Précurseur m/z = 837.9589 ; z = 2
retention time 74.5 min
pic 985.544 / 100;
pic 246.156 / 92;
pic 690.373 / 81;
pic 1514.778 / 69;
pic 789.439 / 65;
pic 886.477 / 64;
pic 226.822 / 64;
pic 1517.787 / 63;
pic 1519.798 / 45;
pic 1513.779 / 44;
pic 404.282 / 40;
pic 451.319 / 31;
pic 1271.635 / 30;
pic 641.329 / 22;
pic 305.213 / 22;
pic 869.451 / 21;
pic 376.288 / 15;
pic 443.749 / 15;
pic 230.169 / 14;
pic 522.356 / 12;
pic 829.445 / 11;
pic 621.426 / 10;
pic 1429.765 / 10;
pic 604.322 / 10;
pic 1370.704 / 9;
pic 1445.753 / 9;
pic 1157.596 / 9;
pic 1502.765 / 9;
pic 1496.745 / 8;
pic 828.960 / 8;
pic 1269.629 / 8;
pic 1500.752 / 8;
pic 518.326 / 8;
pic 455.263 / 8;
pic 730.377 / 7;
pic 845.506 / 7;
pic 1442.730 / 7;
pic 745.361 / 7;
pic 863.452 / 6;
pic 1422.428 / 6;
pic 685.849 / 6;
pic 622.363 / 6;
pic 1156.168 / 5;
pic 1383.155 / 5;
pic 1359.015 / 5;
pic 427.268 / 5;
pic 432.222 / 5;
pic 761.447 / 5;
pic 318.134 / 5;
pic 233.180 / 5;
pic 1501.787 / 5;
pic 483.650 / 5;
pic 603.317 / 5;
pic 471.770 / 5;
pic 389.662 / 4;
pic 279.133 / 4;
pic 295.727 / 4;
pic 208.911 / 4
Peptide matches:
1. [+304.2071]-VNGDVPPFLADAR, very strong
Formula: C69[13C]7H120N18[15N]2O22; Theoretical neutral mass: 1673.9062 Da; Bonds covered: 6 of 12; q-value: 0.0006; From protein: histidine kinase (phoR, Q6MP47); Residues: 355-367; Precursor neutral mass: 1673.903 Da; Order not shown by the fragments: G3-D4, P6-L9, A10-D11, A12-R13
Peak assignments: [(985.544, "y9"), (246.156, "y2"), (690.373, "b4"), (789.439, "b5"), (886.477, "y8"), (404.282, "b1"), (1271.635, "y12"), (641.329, "PPFLAD internal"), (305.213, "intact tag"), (869.451, "y8-NH3"), (376.288, "a1"), (829.445, "precursor-NH3^2"), (1429.765, "b11"), (1157.596, "y11"), (828.960, "precursor-H2O^2"), (518.326, "b2"), (455.263, "PPFL internal"), (432.222, "y4"), (761.447, "a5")]

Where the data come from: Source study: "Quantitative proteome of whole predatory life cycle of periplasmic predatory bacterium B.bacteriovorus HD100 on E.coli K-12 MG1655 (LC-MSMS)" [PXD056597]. The biological source of the sample is Bdellovibrio bacteriovorus HD100. Sample details: strain: HD100 and K-12 MG1655; material: cell pellet; genotype: wild type; medium: Ca/HEPES buffer. Digestion: trypsin. Note that the instrument was Orbitrap Fusion Lumos.